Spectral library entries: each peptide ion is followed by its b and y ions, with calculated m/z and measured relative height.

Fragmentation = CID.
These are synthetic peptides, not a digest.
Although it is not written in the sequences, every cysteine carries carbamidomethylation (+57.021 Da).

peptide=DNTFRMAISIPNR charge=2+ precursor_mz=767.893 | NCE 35
230.077 ... 3 <b2+>
289.162 ... 4 <y2+>
331.125 ... 5 <b3+>
350.211 ... 3 <y6++>
383.171 ... 1 <b6++>
386.215 ... 57 <y3+>
451.250 ... 4 <y8++>
475.232 ... 4 <b8++>
478.193 ... 7 <b4+>
499.299 ... 25 <y4+>
529.300 ... 13 <y9++>
575.290 ... 2 <b10++>
586.331 ... 50 <y5+>
602.835 ... 33 <y10++>
634.294 ... 22 <b5+>
653.358 ... 33 <y11++>
680.838 ... 16 <b12++>
699.415 ... 37 <y6+>
710.380 ... 1000 <y12++>
770.452 ... 10 <y7+>
836.372 ... 9 <b7+>
901.492 ... 74 <y8+>
949.456 ... 19 <b8+>
1036.488 ... 30 <b9+>
1057.594 ... 2 <y9+>
1149.572 ... 102 <b10+>
1204.662 ... 2 <y10+>
1246.625 ... 7 <b11+>
1305.710 ... 1 <y11+>
1360.668 ... 36 <b12+>

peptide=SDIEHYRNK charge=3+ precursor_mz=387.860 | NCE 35
131.081 ... 10 <y2++>
147.113 ... 12 <y1+>
203.066 ... 99 <b2+>
209.132 ... 3 <y3++>
261.156 ... 4 <y2+>
290.664 ... 14 <y4++>
316.150 ... 18 <b3+>
359.193 ... 117 <y5++>
373.161 ... 34 <b6++>
417.257 ... 10 <y3+>
423.714 ... 168 <y6++>
445.193 ... 11 <b4+>
451.212 ... 14 <b7++>
480.257 ... 1000 <y7++>
508.233 ... 30 <b8++>
537.770 ... 150 <y8++>
580.320 ... 9 <y4+>
582.252 ... 4 <b5+>
717.379 ... 5 <y5+>
745.315 ... 1 <b6+>
846.422 ... 1 <y6+>

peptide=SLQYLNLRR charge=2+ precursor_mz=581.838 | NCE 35
175.119 ... 263 <y1+>
201.123 ... 145 <b2+>
279.677 ... 14 <y4++>
329.182 ... 204 <b3+>
331.220 ... 42 <y2+>
336.219 ... 56 <y5++>
417.751 ... 185 <y6++>
444.304 ... 69 <y3+>
481.780 ... 394 <y7++>
492.245 ... 196 <b4+>
538.322 ... 51 <y8++>
558.347 ... 161 <y4+>
605.329 ... 64 <b5+>
671.431 ... 119 <y5+>
719.372 ... 29 <b6+>
832.456 ... 54 <b7+>
834.494 ... 143 <y6+>
962.553 ... 40 <y7+>
988.557 ... 1000 <b8+>

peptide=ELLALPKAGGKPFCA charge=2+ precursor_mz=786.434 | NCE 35
243.134 ... 28 <b2+>
250.086 ... 21 <y2+>
356.218 ... 58 <b3+>
383.247 ... 8 <b7++>
397.154 ... 7 <y3+>
427.255 ... 134 <b4+>
447.276 ... 2 <b9++>
468.242 ... 8 <y9++>
494.207 ... 148 <y4+>
516.768 ... 84 <y10++>
540.339 ... 84 <b5+>
573.310 ... 52 <y11++>
588.361 ... 6 <b12++>
608.829 ... 78 <y12++>
622.302 ... 13 <y5+>
637.392 ... 14 <b6+>
661.895 ... 27 <b13++>
665.371 ... 130 <y13++>
679.323 ... 29 <y6+>
721.913 ... 31 <y14++>
736.345 ... 75 <y7+>
741.911 ... 21 <b14++>
765.487 ... 14 <b7+>
807.382 ... 77 <y8+>
836.524 ... 42 <b8+>
893.545 ... 13 <b9+>
935.477 ... 33 <y9+>
950.567 ... 11 <b10+>
1032.530 ... 1000 <y10+>
1078.662 ... 182 <b11+>
1145.614 ... 104 <y11+>
1175.715 ... 4 <b12+>
1216.651 ... 53 <y12+>
1322.783 ... 16 <b13+>
1329.735 ... 11 <y13+>
1442.819 ... 1 <y14+>

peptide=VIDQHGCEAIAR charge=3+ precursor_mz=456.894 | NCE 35
175.119 ... 8 <y1+>
180.124 ... 1 <y3++>
213.160 ... 104 <b2+>
246.156 ... 14 <y2+>
280.164 ... 2 <y5++>
297.156 ... 5 <b5++>
325.666 ... 6 <b6++>
328.187 ... 25 <b3+>
359.240 ... 27 <y3+>
360.179 ... 10 <y6++>
388.690 ... 11 <y7++>
405.682 ... 12 <b7++>
430.277 ... 35 <y4+>
456.245 ... 1 <b4+>
470.203 ... 13 <b8++>
521.248 ... 47 <y9++>
559.320 ... 19 <y5+>
562.264 ... 22 <b10++>
578.762 ... 1000 <y10++>
593.304 ... 7 <b5+>
597.782 ... 4 <b11++>
635.304 ... 241 <y11++>
650.326 ... 4 <b6+>
719.350 ... 8 <y6+>
776.372 ... 21 <y7+>
810.356 ... 2 <b7+>
913.431 ... 4 <y8+>
939.399 ... 1 <b8+>
1010.436 ... 2 <b9+>
1123.520 ... 1 <b10+>

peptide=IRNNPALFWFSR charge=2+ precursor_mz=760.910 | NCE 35
262.151 ... 52 <y2+>
270.192 ... 99 <b2+>
333.688 ... 13 <b6++>
384.235 ... 92 <b3+>
390.230 ... 20 <b7++>
409.219 ... 124 <y3+>
428.229 ... 4 <y6++>
463.748 ... 41 <y7++>
463.764 ... 41 <b8++>
498.278 ... 280 <b4+>
512.274 ... 65 <y8++>
556.804 ... 104 <b9++>
569.296 ... 16 <y9++>
595.299 ... 399 <y4+>
595.331 ... 399 <b5+>
626.317 ... 174 <y10++>
630.338 ... 218 <b10++>
666.368 ... 180 <b6+>
673.854 ... 32 <b11++>
704.368 ... 164 <y11++>
742.367 ... 468 <y5+>
779.452 ... 323 <b7+>
855.451 ... 217 <y6+>
926.488 ... 631 <y7+>
926.521 ... 631 <b8+>
1023.541 ... 1000 <y8+>
1112.600 ... 315 <b9+>
1137.584 ... 301 <y9+>
1251.627 ... 648 <y10+>
1259.668 ... 182 <b10+>
1346.700 ... 188 <b11+>

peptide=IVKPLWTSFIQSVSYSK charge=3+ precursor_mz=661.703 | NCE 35
199.108 ... 5 <y3++>
213.160 ... 26 <b2+>
234.145 ... 68 <y2+>
276.199 ... 1 <b5++>
292.158 ... 3 <y5++>
335.674 ... 8 <y6++>
341.255 ... 51 <b3+>
369.239 ... 21 <b6++>
397.208 ... 291 <y3+>
399.703 ... 111 <y7++>
419.763 ... 67 <b7++>
438.307 ... 23 <b4+>
456.245 ... 197 <y8++>
463.279 ... 67 <b8++>
484.240 ... 533 <y4+>
529.779 ... 134 <y9++>
536.813 ... 119 <b9++>
551.392 ... 59 <b5+>
583.309 ... 287 <y5+>
593.355 ... 227 <b10++>
623.819 ... 79 <y11++>
670.341 ... 674 <y6+>
700.900 ... 159 <b12++>
716.859 ... 36 <y12++>
737.471 ... 176 <b6+>
750.435 ... 243 <b13++>
773.401 ... 12 <y13++>
798.399 ... 1000 <y7+>
821.927 ... 251 <y14++>
838.519 ... 116 <b7+>
875.482 ... 132 <b15++>
885.975 ... 200 <y15++>
911.483 ... 428 <y8+>
918.998 ... 91 <b16++>
925.551 ... 125 <b8+>
935.509 ... 47 <y16++>
1058.552 ... 214 <y9+>
1072.619 ... 184 <b9+>
1145.584 ... 62 <y10+>
1185.703 ... 136 <b10+>
1246.631 ... 12 <y11+>
1313.762 ... 5 <b11+>
1400.794 ... 1 <b12+>
1432.711 ... 2 <y12+>
1499.862 ... 1 <b13+>
1586.894 ... 1 <b14+>

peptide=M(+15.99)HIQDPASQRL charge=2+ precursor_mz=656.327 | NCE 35
285.102 ... 198 <b2+>
288.203 ... 39 <y2+>
321.139 ... 1 <b5++>
336.195 ... 3 <y6++>
398.186 ... 229 <b3+>
405.184 ... 2 <b7++>
416.262 ... 27 <y3+>
448.700 ... 1 <b8++>
457.738 ... 1 <y8++>
503.294 ... 54 <y4+>
526.244 ... 88 <b4+>
574.331 ... 16 <y5+>
582.810 ... 81 <y10++>
590.780 ... 108 <b10++>
641.271 ... 558 <b5+>
671.383 ... 1000 <y6+>
738.324 ... 3 <b6+>
786.410 ... 167 <y7+>
809.361 ... 34 <b7+>
896.393 ... 25 <b8+>
914.469 ... 375 <y8+>
1024.452 ... 16 <b9+>
1027.553 ... 268 <y9+>
1164.612 ... 7 <y10+>

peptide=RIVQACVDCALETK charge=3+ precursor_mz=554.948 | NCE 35
185.134 ... 33 <b3++>
248.160 ... 246 <y2+>
249.163 ... 139 <b4++>
270.192 ... 20 <b2+>
284.682 ... 137 <b5++>
361.181 ... 124 <y6++>
364.697 ... 379 <b6++>
377.203 ... 584 <y3+>
414.231 ... 683 <b7++>
418.695 ... 388 <y7++>
468.229 ... 314 <y8++>
471.745 ... 238 <b8++>
490.287 ... 271 <y4+>
497.319 ... 201 <b4+>
548.244 ... 214 <y9++>
551.760 ... 7 <b9++>
561.324 ... 118 <y5+>
568.357 ... 155 <b5+>
583.763 ... 132 <y10++>
587.279 ... 562 <b10++>
643.821 ... 979 <b11++>
647.792 ... 67 <y11++>
697.326 ... 5 <y12++>
708.342 ... 1000 <b12++>
721.355 ... 215 <y6+>
728.387 ... 335 <b6+>
753.868 ... 7 <y13++>
758.866 ... 520 <b13++>
827.456 ... 236 <b7+>
836.382 ... 862 <y7+>
935.450 ... 294 <y8+>
942.483 ... 42 <b8+>
1095.481 ... 37 <y9+>
1166.518 ... 9 <y10+>
1173.550 ... 12 <b10+>